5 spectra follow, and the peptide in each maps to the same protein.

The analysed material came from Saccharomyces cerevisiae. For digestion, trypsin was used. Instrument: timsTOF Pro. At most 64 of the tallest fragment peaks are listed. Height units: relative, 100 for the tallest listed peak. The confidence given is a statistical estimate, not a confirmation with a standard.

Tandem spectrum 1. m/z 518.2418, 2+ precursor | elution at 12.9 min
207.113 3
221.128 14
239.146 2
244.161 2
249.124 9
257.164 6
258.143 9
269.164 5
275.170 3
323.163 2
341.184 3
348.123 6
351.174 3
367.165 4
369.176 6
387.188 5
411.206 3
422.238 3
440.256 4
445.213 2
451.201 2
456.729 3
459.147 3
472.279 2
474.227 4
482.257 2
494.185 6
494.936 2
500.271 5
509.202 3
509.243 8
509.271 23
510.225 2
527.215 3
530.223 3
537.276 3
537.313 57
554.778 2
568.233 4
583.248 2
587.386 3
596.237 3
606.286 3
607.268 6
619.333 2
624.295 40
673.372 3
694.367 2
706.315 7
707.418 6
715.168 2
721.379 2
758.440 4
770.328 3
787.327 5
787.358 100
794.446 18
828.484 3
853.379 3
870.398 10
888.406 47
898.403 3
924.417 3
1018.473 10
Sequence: FTYDSFQK
ID confidence: very strong, 99%
Other candidates: none found
Identified fragments: 221.128 is a2 | 249.124 is b2 | 258.143 is y2-NH3 | 275.170 is y2 | 422.238 is y3 | 509.202 is b4-H2O | 509.243 is precursor-H2O++ | 509.271 is y4 | 527.215 is b4 | 596.237 is b5-H2O | 606.286 is y5-H2O | 607.268 is y5-NH3 | 624.295 is y5 | 770.328 is y6-NH3 | 787.358 is y6 | 870.398 is y7-H2O | 888.406 is y7

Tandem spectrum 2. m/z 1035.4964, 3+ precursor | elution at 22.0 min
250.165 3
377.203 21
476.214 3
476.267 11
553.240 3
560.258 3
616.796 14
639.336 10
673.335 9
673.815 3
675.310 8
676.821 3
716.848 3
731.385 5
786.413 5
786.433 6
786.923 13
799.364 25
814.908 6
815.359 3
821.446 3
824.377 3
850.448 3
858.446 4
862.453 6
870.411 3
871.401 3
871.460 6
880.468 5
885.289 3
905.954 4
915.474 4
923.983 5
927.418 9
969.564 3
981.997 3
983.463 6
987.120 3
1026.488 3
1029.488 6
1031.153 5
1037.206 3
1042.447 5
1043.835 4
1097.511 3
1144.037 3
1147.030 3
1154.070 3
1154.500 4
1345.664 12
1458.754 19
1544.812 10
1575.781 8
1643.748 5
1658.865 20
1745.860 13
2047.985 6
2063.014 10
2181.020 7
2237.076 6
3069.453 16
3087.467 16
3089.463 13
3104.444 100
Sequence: IHNNDEIPADIILLSTSDTDGAC[Carbamidomethyl]YVETK
ID confidence: very strong, 99%
Other candidates: none found
Identified fragments: 377.203 is y3 | 476.267 is y4 | 560.258 is b10++ | 616.796 is b11++ | 639.336 is y5 | 673.335 is b12++ | 786.433 is b14++ | 799.364 is y6 | 815.359 is y15-NH3++ | 870.411 is y7 | 871.401 is y16-H2O++ | 871.460 is b16-H2O++ | 880.468 is b16++ | 915.474 is b17-NH3++ | 923.983 is b17++ | 927.418 is y8 | 1029.488 is precursor-H2O+++ | 1042.447 is y9 | 1345.664 is b12 | 1458.754 is b13 | 1658.865 is b15 | 2063.014 is b19 | 3104.444 is precursor

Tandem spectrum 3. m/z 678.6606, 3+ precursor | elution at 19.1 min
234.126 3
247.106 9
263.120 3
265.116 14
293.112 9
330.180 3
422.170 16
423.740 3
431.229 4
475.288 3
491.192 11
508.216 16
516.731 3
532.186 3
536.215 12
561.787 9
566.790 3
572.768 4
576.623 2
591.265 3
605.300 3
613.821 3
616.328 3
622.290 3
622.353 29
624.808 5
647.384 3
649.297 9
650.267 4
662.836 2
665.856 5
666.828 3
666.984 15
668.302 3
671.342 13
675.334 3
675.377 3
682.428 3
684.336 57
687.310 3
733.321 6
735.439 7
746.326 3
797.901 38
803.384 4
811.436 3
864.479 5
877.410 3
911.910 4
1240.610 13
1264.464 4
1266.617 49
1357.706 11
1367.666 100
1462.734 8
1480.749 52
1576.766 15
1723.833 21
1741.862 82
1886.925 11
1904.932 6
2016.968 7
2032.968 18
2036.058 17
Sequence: EYFNLTGSEEEIFEAKK
ID confidence: very strong, 99%
Other candidates: none found
Identified fragments: 265.116 is a2 | 293.112 is b2 | 422.170 is b3-H2O | 423.740 is y7-H2O++ | 475.288 is y4 | 536.215 is b4-H2O | 561.787 is y9++ | 605.300 is y10++ | 622.353 is y5 | 624.808 is y11-H2O++ | 649.297 is b5-H2O | 675.334 is y12-H2O++ | 684.336 is y12++ | 735.439 is y6 | 797.901 is y14++ | 864.479 is y7 | 1266.617 is y11 | 1367.666 is y12 | 1462.734 is y13-H2O | 1480.749 is y13 | 1741.862 is y15 | 1886.925 is y16-H2O | 1904.932 is y16

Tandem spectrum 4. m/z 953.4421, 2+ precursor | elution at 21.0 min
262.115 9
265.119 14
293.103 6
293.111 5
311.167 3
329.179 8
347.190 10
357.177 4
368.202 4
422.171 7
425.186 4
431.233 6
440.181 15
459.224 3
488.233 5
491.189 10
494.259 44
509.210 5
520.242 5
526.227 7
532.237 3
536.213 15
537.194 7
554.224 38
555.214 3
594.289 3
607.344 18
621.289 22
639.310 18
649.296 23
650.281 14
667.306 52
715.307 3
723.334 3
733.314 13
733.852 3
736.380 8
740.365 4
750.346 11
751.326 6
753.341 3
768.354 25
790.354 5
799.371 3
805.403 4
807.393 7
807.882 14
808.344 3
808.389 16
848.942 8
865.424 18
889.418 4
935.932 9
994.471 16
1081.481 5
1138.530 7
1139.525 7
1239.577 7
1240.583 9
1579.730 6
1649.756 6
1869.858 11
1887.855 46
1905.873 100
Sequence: EYFNLTGSEEEIFEAK
ID confidence: very strong, 99%
Other candidates: none found
Identified fragments: 265.119 is a2 | 293.111 is b2 | 329.179 is y3-H2O | 347.190 is y3 | 422.171 is b3-H2O | 440.181 is b3 | 494.259 is y4 | 526.227 is a4 | 536.213 is b4-H2O | 537.194 is b4-NH3 | 554.224 is b4 | 607.344 is y5 | 639.310 is a5 | 649.296 is b5-H2O | 650.281 is b5-NH3 | 667.306 is b5 | 733.852 is y13++ | 736.380 is y6 | 750.346 is b6-H2O | 751.326 is b6-NH3 | 768.354 is b6 | 807.393 is y14++ | 808.344 is b7-NH3 | 865.424 is y7 | 994.471 is y8 | 1138.530 is y10 | 1139.525 is y10 iso1 | 1239.577 is y11 | 1240.583 is y11 iso1 | 1905.873 is precursor

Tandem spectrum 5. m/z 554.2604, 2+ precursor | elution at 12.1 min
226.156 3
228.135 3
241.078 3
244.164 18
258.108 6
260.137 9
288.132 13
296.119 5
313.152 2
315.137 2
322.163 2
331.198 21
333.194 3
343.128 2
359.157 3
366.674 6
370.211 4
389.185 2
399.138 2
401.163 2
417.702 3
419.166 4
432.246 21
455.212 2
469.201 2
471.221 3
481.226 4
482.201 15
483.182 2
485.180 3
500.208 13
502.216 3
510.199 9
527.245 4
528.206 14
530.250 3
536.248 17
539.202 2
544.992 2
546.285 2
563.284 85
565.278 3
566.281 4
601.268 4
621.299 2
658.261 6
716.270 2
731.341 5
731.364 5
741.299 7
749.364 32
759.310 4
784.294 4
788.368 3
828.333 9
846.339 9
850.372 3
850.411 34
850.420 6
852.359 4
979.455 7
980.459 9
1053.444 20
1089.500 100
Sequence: QETWMTSPK
ID confidence: very strong, 99%
Other candidates: none found
Identified fragments: 226.156 is y2-H2O | 244.164 is y2 | 258.108 is b2 | 288.132 is int TW | 331.198 is y3 | 359.157 is b3 | 366.674 is y6-NH3++ | 432.246 is y4 | 481.226 is y8-H2O++ | 528.206 is b4-NH3 | 563.284 is y5 | 658.261 is b5-H2O | 749.364 is y6 | 759.310 is b6-H2O | 846.339 is b7-H2O | 850.411 is y7 | 979.455 is y8

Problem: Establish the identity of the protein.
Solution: Phospholipid-transporting ATPase DNF1 (DNF1, P32660).